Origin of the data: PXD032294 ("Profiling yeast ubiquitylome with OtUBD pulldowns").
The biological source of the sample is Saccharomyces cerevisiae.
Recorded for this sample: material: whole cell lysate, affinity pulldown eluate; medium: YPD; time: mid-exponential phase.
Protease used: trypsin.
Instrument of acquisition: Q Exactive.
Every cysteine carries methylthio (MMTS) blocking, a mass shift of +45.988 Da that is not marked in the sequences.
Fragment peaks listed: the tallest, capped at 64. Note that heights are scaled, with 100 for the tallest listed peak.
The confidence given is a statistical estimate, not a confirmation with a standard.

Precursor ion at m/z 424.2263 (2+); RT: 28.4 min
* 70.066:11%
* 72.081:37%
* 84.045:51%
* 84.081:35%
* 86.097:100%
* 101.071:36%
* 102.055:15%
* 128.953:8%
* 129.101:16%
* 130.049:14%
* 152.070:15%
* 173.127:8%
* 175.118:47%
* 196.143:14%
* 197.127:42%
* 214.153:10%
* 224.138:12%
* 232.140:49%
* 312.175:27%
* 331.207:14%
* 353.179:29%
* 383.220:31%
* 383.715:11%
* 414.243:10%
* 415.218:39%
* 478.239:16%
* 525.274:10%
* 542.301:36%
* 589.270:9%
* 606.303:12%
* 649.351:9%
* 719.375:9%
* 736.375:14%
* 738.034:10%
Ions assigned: 86.10 is imm. L/I, 84.05 is imm. Q-NH3, 232.14 is y2, 175.12 is y1, 415.22 is prec-H2O++, 72.08 is imm. V, 542.30 is y5-CH4SO, 101.07 is a1, 353.18 is b3-NH3, 478.24 is y4, 331.21 is y3, 606.30 is y5, 224.14 is b2-H2O, 414.24 is y4-CH4SO, 214.15 is a2, 719.38 is y6, 589.27 is y5-NH3
Proposed peptide: QLQM[Oxidation]VGR
How sure: 0.99
Modifications: oxidation on M4
Formula: C34H62N12O11S
Theoretical neutral mass: 846.4382 Da
Precursor mass error: -0.1 ppm
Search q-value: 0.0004
Protein's organism: Saccharomyces cerevisiae
Precursor neutral mass: 846.438 Da